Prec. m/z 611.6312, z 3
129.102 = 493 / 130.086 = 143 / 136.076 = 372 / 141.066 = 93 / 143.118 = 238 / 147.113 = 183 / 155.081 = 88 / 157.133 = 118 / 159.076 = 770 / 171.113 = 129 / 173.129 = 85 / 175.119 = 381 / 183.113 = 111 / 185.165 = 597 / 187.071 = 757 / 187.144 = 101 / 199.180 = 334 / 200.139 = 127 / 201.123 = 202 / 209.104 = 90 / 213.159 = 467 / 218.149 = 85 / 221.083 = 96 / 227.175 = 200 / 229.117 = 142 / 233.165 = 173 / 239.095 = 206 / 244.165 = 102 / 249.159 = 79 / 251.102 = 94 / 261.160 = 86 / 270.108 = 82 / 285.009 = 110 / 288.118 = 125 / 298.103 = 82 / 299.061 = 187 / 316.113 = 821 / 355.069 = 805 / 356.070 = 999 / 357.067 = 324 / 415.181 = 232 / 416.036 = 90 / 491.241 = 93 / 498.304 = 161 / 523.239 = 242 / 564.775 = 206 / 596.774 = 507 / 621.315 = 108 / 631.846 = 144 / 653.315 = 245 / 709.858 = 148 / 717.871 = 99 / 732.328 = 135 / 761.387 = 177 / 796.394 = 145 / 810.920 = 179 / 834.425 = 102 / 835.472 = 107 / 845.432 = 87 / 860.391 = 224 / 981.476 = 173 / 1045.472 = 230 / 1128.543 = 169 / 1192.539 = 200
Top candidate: DAEVIIFGQGAHM[+15.9949]ETAK
Conf.: highly likely, 90%
Competing matches: DAEVIIFGQGAH[+15.9949]METAK (less likely, 5%)
PTMs: oxidation on M13
Calculated monoisotopic mass: 1831.8774 Da
Error: -3.1 ppm
Matched intensity: 47%
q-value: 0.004
Observed mass: 1831.872 Da
Specificity: one end was not made by the enzyme
Order not shown by the fragments: D1-A2, G10-A11, H12-T15
Peak labels under the best match: 316.113 is b3, 159.076 is a2, 187.071 is b2, 596.774 is y11²⁺, 129.102 is y1-H2O, 653.315 is y12²⁺, 523.239 is y10²⁺, 415.181 is b4, 1045.472 is y10, 860.391 is y8, 564.775 is y11-CH4SO²⁺, 201.123 is y2-NH3, 1192.539 is y11, 147.113 is y1, 981.476 is y10-CH4SO, 1128.543 is y11-CH4SO, 709.858 is y13²⁺, 796.394 is y8-CH4SO, 130.086 is y1-NH3, 732.328 is y6, 200.139 is y2-H2O, 288.118 is a3, 621.315 is y12-CH4SO²⁺, 491.241 is y10-CH4SO²⁺, 845.432 is b8, 218.149 is y2, 298.103 is b3-H2O

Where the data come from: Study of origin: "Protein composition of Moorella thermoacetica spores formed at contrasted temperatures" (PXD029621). Sample origin: Moorella thermoacetica ATCC 39073. Recorded for this sample: strain: ATCC 39073; material: spores; treatment: sporulation at 55 °C; medium: meat liver agar; extract: total spore protein extract. Enzyme: trypsin. Acquisition details: instrument Exactive Plus, fragmentation HCD.